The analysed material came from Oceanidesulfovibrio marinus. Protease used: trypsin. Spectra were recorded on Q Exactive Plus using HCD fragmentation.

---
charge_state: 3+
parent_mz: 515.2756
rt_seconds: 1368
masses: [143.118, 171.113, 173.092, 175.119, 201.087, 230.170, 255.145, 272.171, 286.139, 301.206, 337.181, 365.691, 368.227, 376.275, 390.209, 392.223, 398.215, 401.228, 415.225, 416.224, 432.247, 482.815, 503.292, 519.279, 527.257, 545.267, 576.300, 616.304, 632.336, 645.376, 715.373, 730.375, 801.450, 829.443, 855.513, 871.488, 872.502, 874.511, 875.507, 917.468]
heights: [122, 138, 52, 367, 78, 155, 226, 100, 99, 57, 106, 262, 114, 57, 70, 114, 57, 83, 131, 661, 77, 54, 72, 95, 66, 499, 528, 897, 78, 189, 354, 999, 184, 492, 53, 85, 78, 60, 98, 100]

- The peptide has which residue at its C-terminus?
  Arginine, written R.

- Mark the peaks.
  730.38 -> b6; 616.30 -> y6; 416.22 -> y4; 576.30 -> b4; 545.27 -> y5; 829.44 -> b7; 175.12 -> y1; 715.37 -> y7; 255.15 -> y2-NH3; 801.45 -> a7; 230.17 -> intact tag; 171.11 -> internal VA; 143.12 -> internal VA-CO; 272.17 -> y2; 519.28 -> b3; 201.09 -> internal AE; 432.25 -> b2; 527.26 -> y5-H2O; 301.21 -> b1; 398.22 -> y4-H2O; 173.09 -> internal AE-CO

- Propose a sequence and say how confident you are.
  [TMT6plex]-AMSGPGVVAEGSPR, 99%

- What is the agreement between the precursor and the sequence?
  The computed m/z is 515.2748; the error is therefore +1.5 ppm.

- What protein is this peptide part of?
  Trehalose-binding protein (DQK91_15315, A0A6P1ZDQ5), residues 289 to 302; it is shared, with other genes numbering 1.

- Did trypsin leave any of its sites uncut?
  None were missed.